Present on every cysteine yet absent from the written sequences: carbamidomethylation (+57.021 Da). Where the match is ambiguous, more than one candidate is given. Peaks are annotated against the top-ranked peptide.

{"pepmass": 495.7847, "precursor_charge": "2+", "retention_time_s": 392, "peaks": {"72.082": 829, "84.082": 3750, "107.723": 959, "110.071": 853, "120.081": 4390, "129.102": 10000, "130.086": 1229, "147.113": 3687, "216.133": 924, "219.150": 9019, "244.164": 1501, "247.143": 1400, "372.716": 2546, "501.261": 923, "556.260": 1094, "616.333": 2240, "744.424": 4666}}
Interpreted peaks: {"y1": 147.11, "y2": 244.16, "y5": 616.33, "y6": 744.42, "y6++": 372.72, "b2": 247.14, "y1-H2O": 129.10, "y1-NH3": 130.09, "a2": 219.15, "imm(V)": 72.08, "imm(K-NH3)": 84.08, "imm(F)": 120.08}
Sequence: FVKDEKPK (confidence 95%)
Modified residues: none | Intensity explained: 90% | Measured neutral mass: 989.555 Da

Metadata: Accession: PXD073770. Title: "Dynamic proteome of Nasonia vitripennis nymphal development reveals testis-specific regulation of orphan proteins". Sample species: Nasonia vitripennis. Protein digestion was performed with trypsin. Data were collected on Q Exactive HF.